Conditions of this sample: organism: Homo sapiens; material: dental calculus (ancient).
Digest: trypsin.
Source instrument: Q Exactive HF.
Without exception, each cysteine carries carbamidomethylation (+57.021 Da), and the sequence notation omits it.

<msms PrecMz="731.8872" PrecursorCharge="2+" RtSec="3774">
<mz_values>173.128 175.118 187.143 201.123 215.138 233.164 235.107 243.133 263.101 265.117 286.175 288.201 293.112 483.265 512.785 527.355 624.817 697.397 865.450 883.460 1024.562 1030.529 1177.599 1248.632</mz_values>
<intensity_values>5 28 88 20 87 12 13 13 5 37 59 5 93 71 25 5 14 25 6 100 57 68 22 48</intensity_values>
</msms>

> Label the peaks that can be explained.
175.12 (y1+) | 483.27 (y4+) | 697.40 (y6+) | 883.46 (y8+) | 1030.53 (y9+) | 1177.60 (y10+) | 1248.63 (y11+) | 624.82 (y11++) | 215.14 (b2+) | 286.18 (b3+) | 865.45 (y8-H2O+) | 187.14 (a2+)

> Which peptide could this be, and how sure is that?
- TIAFFGETIPNPR: 0.99

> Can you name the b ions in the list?
b2 and b3.

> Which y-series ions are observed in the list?
y1, y4, y6, y8, y9, y10 and y11.

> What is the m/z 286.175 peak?
m/z 286.175: b3+, the first 3 residues (TIA), charge 1+.